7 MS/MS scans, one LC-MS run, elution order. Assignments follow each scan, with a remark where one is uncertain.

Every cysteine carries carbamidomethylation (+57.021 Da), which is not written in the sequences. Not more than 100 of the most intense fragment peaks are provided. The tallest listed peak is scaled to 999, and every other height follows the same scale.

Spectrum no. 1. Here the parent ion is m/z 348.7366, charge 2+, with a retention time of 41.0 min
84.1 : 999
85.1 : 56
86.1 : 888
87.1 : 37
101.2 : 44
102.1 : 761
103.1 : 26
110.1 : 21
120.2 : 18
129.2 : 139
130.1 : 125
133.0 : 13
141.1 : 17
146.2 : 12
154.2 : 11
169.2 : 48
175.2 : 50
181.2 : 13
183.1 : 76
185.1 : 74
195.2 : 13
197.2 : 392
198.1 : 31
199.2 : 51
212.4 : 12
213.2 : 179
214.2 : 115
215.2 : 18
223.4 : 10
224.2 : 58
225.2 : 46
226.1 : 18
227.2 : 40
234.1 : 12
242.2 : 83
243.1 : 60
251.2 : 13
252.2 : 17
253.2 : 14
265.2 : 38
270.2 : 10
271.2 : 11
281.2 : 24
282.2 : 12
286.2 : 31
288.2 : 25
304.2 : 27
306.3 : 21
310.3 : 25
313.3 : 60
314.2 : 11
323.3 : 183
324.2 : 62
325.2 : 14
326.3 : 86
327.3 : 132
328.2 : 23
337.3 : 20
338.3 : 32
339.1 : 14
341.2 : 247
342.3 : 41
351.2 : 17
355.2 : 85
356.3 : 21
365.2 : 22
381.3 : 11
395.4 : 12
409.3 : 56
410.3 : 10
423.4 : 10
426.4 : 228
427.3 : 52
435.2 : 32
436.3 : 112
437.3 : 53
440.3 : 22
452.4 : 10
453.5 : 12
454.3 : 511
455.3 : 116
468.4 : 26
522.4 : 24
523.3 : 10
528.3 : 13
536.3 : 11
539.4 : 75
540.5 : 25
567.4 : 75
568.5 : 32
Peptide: not identified

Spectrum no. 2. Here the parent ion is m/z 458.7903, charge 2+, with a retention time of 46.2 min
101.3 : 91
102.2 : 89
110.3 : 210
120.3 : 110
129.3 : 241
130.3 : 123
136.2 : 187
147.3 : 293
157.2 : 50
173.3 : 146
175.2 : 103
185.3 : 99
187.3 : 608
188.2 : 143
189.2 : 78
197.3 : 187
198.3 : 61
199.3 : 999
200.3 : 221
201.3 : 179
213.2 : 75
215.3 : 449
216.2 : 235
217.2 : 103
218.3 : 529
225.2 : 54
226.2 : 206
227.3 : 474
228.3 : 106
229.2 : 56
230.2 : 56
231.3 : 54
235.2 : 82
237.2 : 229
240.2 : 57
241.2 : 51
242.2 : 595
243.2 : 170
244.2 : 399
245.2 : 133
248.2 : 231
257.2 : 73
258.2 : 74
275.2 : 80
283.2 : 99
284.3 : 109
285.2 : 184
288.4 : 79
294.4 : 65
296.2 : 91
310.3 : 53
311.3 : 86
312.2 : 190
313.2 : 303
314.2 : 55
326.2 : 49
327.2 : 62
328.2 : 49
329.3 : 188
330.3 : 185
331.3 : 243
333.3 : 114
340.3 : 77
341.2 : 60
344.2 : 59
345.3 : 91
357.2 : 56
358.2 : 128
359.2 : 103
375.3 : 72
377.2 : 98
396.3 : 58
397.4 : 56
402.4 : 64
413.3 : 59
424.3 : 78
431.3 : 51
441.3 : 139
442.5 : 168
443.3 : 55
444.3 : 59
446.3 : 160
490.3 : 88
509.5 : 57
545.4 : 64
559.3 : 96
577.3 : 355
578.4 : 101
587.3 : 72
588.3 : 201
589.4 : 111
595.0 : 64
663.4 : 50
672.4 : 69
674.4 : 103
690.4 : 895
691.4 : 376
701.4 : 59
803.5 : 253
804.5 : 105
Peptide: LLLSLETK (98%)
PTMs: none
Precursor error: +2.1 ppm
Bonds covered: 7 of 7
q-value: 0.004
Order taken from the database: none
Matched peaks:
* 147.3 = y1
* 199.3 = a2
* 227.3 = b2
* 230.2 = y2-H2O
* 248.2 = y2
* 312.2 = a3
* 340.3 = b3
* 377.2 = y3
* 490.3 = y4
* 559.3 = y5-H2O
* 577.3 = y5
* 578.4 = y5 isotope
* 672.4 = y6-H2O
* 690.4 = y6
* 691.4 = y6 isotope
* 803.5 = y7
* 804.5 = y7 isotope

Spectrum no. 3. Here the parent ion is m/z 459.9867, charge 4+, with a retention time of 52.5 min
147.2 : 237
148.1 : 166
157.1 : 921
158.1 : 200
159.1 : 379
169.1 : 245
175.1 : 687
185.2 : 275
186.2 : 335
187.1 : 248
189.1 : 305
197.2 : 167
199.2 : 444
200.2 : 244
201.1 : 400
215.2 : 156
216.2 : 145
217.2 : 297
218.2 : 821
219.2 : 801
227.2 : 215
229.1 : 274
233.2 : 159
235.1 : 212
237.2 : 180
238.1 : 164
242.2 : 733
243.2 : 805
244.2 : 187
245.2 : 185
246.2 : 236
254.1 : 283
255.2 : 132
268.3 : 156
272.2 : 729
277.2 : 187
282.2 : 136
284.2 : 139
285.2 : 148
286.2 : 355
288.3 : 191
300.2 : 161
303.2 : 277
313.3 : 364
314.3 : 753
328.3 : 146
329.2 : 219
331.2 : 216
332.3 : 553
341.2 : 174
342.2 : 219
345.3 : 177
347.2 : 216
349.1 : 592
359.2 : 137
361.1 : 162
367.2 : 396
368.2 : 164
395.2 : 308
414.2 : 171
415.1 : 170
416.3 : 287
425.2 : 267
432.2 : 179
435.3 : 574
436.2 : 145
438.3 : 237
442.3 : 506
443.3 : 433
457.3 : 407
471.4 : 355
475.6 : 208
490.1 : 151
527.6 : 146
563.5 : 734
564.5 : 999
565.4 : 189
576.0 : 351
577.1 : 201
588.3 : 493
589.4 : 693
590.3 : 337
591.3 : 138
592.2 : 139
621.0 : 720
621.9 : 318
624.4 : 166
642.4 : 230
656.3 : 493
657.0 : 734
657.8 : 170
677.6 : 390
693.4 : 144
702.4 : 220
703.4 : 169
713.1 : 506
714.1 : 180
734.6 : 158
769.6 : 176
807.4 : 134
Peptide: unknown

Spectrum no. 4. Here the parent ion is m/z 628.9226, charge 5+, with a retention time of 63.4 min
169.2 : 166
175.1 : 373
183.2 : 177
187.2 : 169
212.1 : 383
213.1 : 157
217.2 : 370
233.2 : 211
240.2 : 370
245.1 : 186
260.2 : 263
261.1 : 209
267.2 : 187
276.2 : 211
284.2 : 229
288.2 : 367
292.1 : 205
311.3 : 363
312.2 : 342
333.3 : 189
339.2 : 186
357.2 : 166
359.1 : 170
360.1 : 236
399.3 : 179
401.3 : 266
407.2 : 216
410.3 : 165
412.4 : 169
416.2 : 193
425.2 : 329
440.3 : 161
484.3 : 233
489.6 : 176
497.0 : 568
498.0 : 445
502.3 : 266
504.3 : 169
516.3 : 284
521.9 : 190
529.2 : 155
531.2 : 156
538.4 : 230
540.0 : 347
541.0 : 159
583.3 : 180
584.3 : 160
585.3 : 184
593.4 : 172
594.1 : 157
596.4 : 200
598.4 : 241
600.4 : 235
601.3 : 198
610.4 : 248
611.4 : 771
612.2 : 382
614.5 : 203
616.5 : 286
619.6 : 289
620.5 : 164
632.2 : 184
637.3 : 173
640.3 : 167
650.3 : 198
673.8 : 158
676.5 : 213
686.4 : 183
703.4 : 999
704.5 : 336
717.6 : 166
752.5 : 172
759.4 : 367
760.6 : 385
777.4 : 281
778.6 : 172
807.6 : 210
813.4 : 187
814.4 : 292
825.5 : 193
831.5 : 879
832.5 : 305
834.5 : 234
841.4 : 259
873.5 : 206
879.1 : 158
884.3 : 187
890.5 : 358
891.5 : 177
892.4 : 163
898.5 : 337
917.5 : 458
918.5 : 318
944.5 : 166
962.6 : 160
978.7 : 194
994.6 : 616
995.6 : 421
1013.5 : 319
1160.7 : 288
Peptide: no peptide assigned

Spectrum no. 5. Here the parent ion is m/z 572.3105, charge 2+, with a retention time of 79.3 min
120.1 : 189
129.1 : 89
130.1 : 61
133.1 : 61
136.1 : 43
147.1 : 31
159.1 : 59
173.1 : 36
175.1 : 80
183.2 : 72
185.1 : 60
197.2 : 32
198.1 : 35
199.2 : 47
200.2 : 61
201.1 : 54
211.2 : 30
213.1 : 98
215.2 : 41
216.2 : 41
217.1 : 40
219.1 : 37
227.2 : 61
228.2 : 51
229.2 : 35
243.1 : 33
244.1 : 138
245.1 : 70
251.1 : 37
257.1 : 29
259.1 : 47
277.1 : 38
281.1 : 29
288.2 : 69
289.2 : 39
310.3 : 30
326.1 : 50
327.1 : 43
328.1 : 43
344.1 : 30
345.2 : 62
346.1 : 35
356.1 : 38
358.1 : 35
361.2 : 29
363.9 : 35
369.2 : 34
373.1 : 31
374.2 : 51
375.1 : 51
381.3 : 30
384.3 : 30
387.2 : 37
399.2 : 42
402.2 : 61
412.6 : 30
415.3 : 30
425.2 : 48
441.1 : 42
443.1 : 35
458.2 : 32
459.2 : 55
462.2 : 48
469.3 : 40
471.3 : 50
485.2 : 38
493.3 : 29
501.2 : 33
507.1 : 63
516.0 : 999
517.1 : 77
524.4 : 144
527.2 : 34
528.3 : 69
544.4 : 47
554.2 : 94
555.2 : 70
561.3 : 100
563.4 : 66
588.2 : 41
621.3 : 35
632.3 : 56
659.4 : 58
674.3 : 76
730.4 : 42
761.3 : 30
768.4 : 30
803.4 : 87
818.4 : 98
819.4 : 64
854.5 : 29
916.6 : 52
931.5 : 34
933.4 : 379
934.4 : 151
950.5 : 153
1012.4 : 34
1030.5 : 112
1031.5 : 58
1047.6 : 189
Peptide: unassigned

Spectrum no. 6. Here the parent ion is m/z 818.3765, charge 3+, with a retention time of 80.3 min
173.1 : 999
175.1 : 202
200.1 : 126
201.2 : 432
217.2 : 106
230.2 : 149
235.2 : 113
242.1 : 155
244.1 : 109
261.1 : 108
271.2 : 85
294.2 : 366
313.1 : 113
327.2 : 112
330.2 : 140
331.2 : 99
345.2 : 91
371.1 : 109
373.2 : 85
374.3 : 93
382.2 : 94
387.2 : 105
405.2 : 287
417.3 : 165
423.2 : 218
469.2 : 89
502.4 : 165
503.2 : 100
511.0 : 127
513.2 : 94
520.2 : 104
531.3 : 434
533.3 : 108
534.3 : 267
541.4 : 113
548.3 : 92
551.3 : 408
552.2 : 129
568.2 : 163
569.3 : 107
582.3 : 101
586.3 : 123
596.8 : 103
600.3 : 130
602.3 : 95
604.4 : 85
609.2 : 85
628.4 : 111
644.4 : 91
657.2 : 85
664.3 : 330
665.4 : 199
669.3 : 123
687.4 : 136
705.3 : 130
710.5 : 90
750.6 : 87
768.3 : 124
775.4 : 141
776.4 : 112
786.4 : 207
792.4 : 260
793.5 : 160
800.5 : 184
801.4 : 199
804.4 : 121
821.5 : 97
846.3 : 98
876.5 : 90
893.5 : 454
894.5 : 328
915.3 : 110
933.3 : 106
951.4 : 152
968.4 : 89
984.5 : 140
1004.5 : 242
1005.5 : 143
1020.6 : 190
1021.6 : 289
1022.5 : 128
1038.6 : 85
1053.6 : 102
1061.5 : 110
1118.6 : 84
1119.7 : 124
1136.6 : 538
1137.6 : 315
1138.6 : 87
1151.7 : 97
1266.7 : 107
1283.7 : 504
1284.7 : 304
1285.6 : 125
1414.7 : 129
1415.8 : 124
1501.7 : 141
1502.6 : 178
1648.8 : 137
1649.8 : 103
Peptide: no peptide assigned

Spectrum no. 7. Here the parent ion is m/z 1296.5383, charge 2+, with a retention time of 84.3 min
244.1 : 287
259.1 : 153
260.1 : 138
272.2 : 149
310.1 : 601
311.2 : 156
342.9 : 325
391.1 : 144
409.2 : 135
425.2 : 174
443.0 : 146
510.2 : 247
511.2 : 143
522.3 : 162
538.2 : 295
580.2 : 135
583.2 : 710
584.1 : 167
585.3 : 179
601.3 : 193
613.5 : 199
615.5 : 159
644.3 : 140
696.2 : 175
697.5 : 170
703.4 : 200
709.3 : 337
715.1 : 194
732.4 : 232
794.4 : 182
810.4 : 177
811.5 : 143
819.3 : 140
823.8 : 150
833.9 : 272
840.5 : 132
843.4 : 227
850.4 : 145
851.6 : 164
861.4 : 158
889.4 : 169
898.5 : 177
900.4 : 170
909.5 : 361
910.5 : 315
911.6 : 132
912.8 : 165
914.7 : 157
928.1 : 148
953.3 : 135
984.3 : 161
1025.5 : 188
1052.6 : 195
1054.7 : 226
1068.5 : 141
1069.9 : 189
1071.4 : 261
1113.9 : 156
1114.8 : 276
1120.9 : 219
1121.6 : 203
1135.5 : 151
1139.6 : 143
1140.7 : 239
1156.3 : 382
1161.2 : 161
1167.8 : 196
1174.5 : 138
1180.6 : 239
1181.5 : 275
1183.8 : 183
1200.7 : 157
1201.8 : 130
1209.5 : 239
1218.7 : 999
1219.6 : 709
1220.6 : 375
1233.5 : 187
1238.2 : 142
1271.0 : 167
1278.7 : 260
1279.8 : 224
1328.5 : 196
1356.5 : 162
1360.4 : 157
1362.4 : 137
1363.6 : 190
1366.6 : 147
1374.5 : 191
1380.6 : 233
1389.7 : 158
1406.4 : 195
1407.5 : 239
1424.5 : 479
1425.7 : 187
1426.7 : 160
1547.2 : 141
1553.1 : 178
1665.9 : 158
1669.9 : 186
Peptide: none found

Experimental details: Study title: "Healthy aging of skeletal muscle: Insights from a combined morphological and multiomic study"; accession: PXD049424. The specimen is from Homo sapiens. Protease for the digest: trypsin. Run on Orbitrap Fusion Lumos, fragmented with HCD. Fragment masses are of low resolution, good to about 0.5 m/z.